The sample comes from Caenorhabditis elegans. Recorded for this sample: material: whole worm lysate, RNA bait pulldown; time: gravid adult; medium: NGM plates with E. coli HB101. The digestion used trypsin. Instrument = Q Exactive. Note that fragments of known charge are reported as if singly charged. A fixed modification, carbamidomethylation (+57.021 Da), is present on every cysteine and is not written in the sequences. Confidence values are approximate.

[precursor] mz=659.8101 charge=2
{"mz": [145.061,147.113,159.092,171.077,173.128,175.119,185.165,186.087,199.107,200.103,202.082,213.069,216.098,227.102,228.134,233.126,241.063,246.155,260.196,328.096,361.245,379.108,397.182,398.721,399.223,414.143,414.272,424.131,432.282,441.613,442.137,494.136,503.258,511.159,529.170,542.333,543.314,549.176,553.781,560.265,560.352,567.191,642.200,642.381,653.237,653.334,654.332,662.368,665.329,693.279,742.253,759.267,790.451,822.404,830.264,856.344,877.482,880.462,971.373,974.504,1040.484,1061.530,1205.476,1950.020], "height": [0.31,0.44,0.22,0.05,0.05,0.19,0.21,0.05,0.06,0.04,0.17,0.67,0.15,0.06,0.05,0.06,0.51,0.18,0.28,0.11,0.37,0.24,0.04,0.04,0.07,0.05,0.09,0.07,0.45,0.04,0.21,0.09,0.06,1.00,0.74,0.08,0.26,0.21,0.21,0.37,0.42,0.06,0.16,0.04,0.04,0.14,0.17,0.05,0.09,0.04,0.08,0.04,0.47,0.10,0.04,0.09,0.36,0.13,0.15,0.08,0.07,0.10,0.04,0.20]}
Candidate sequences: no reliable match